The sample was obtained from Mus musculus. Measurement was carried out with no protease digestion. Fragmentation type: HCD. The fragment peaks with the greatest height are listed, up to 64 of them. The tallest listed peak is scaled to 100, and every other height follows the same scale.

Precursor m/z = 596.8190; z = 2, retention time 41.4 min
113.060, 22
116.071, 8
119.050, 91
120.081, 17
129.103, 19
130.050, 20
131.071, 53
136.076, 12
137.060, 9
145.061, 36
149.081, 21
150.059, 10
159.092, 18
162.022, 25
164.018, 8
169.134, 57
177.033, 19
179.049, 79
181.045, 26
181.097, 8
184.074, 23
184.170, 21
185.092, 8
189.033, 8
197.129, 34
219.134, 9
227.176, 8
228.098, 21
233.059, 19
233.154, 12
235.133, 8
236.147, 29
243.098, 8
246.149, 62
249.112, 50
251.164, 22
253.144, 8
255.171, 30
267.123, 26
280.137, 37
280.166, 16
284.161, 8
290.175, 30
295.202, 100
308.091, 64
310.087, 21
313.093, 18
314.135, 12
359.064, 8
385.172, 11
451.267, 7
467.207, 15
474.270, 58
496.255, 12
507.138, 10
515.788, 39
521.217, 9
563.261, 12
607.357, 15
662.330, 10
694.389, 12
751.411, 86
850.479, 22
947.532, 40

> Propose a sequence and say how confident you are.
GSTPVGSGVYRL - 0.99

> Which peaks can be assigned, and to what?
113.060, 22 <unassigned>
116.071, 8 <unassigned>
119.050, 91 <unassigned>
120.081, 17 <unassigned>
129.103, 19 <unassigned>
130.050, 20 <unassigned>
131.071, 53 <unassigned>
136.076, 12 <imm(Y)>
137.060, 9 <unassigned>
145.061, 36 <b2>
149.081, 21 <unassigned>
150.059, 10 <unassigned>
159.092, 18 <unassigned>
162.022, 25 <unassigned>
164.018, 8 <unassigned>
169.134, 57 <unassigned>
177.033, 19 <unassigned>
179.049, 79 <unassigned>
181.045, 26 <unassigned>
181.097, 8 <unassigned>
184.074, 23 <unassigned>
184.170, 21 <unassigned>
185.092, 8 <unassigned>
189.033, 8 <unassigned>
197.129, 34 <unassigned>
219.134, 9 <unassigned>
227.176, 8 <unassigned>
228.098, 21 <b3-18>
233.059, 19 <unassigned>
233.154, 12 <unassigned>
235.133, 8 <unassigned>
236.147, 29 <unassigned>
243.098, 8 <unassigned>
246.149, 62 <unassigned>
249.112, 50 <unassigned>
251.164, 22 <unassigned>
253.144, 8 <unassigned>
255.171, 30 <unassigned>
267.123, 26 <unassigned>
280.137, 37 <unassigned>
280.166, 16 <unassigned>
284.161, 8 <unassigned>
290.175, 30 <unassigned>
295.202, 100 <unassigned>
308.091, 64 <unassigned>
310.087, 21 <unassigned>
313.093, 18 <unassigned>
314.135, 12 <unassigned>
359.064, 8 <unassigned>
385.172, 11 <unassigned>
451.267, 7 <y3>
467.207, 15 <unassigned>
474.270, 58 <y9^2>
496.255, 12 <unassigned>
507.138, 10 <unassigned>
515.788, 39 <y10-18^2>
521.217, 9 <unassigned>
563.261, 12 <unassigned>
607.357, 15 <y5>
662.330, 10 <unassigned>
694.389, 12 <y6>
751.411, 86 <y7>
850.479, 22 <y8>
947.532, 40 <y9>